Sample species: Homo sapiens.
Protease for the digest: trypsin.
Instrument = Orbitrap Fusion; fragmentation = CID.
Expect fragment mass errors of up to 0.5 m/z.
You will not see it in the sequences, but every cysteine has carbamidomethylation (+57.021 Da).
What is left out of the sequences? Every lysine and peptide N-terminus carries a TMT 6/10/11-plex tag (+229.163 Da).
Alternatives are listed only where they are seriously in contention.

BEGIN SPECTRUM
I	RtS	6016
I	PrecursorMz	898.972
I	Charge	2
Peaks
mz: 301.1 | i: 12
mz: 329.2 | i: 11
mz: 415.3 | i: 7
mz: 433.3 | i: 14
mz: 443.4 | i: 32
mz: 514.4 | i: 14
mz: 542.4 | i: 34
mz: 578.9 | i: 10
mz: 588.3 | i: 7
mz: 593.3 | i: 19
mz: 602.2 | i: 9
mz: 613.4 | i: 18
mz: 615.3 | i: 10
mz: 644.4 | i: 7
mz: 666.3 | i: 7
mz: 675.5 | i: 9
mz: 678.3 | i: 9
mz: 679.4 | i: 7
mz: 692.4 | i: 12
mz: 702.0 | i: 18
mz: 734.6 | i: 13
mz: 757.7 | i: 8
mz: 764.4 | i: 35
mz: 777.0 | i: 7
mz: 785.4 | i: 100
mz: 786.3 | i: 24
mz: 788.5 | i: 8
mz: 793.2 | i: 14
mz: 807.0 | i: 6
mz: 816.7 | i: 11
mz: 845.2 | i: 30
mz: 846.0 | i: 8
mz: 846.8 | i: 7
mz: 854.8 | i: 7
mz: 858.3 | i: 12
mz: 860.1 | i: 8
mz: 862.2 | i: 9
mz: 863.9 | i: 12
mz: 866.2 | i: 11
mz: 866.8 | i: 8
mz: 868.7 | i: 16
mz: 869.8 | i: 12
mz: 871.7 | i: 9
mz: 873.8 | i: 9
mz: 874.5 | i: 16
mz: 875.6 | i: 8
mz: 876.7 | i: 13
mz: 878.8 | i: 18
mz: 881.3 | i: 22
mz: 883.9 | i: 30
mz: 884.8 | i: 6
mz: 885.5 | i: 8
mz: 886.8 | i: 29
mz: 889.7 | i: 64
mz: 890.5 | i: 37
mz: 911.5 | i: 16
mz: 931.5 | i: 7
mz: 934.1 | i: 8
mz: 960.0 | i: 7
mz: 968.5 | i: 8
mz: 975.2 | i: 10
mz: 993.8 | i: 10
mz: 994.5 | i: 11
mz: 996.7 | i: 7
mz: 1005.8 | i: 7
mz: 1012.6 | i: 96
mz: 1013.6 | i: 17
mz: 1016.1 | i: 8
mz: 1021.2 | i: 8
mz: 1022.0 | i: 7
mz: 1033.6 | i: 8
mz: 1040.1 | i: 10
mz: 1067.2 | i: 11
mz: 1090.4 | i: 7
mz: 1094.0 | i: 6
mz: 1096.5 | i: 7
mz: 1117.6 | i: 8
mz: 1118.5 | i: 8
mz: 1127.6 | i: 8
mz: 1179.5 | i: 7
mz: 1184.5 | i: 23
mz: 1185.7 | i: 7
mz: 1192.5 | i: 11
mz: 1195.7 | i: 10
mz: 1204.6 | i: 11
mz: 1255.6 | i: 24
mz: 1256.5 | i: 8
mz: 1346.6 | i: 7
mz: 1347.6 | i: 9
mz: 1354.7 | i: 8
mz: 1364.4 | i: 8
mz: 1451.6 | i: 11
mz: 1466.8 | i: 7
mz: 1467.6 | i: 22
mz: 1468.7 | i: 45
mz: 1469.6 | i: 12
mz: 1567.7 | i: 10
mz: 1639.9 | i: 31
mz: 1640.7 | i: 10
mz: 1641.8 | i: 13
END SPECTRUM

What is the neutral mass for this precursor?
(m/z − 1.00728) × 2 = 1795.929 Da.

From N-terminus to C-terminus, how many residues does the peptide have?
Peptide length = 13 residues.

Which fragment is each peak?
433.3,y2
593.3,y3
764.4,y5
911.5,y6
1012.6,y7
1127.6,y8
1184.5,y9
1255.6,y10
1354.7,y11
1468.7,y12
329.2,b1
443.4,b2
542.4,b3
613.4,b4
785.4,b6
1033.6,b8
1204.6,b10
994.5,y7-H2O
1451.6,y12-NH3
1346.6,b11-H2O
1347.6,b11-NH3
514.4,a3
889.7,precursor-H2O++
786.3,b6 isotope
1013.6,y7 isotope
1185.7,y9 isotope
1256.5,y10 isotope
1469.6,y12 isotope

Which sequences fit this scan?
VNVAGDTFGNCGK, confident, 99%